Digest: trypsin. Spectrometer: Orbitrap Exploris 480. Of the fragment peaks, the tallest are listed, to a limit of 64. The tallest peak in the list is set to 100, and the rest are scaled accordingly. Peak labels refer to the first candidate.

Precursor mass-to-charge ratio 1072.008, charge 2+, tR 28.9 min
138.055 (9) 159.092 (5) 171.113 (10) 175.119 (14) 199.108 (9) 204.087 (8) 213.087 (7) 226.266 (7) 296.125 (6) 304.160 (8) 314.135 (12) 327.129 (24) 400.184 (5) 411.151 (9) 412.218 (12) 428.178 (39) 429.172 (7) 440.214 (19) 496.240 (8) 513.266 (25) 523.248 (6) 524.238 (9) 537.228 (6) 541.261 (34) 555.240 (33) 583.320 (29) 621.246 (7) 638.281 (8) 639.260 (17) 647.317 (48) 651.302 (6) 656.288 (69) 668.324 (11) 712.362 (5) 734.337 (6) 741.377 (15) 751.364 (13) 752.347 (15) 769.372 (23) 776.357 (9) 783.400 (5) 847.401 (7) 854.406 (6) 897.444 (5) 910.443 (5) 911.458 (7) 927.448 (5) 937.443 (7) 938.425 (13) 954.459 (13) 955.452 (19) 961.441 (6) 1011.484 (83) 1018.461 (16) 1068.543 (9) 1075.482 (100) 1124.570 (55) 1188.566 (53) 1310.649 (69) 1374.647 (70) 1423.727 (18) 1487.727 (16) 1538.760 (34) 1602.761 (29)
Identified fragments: 175.119 (y1 +R), 304.160 (y2 +E), 647.317 (y5 +PM[+15.9949]V), 776.357 (y6 +E), 847.401 (y7 +A), 961.441 (y8 +N), 1018.461 (y9 +G), 1075.482 (y10 +G), 1188.566 (y11 +I), 1374.647 (y12 +W), 1487.727 (y13 +I), 1602.761 (y14 +D), 199.108 (b2 +TP), 314.135 (b3 +D), 428.178 (b4 +N), 541.261 (b5 +I), 656.288 (b6 +D), 769.372 (b7 +I), 955.452 (b8 +W), 1068.543 (b9 +I), 583.320 (y5-CH4SO), 712.362 (y6-CH4SO), 783.400 (y7-CH4SO), 897.444 (y8-CH4SO), 954.459 (y9-CH4SO), 1011.484 (y10-CH4SO), 1124.570 (y11-CH4SO), 1310.649 (y12-CH4SO), 1423.727 (y13-CH4SO), 1538.760 (y14-CH4SO), 296.125 (b3-H2O), 411.151 (b4-NH3), 523.248 (b5-H2O), 524.238 (b5-NH3), 638.281 (b6-H2O), 639.260 (b6-NH3), 751.364 (b7-H2O), 752.347 (b7-NH3), 937.443 (b8-H2O), 938.425 (b8-NH3), 171.113 (a2), 400.184 (a4), 513.266 (a5), 741.377 (a7), 213.087 (internal-PD), 327.129 (internal-PDN), 440.214 (internal-PDNI), 555.240 (internal-PDNID), 668.324 (internal-PDNIDI), 159.092 (W immonium)
First choice: TPDNIDIWIGGNAEPM[+15.9949]VER 0.99
PTMs: oxidation on M16
Chemical formula: C92H143N25O32S
Matched intensity: 92%
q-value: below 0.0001
Measured neutral mass: 2142.001 Da
Order not shown by the fragments: T1-P2, P15-V17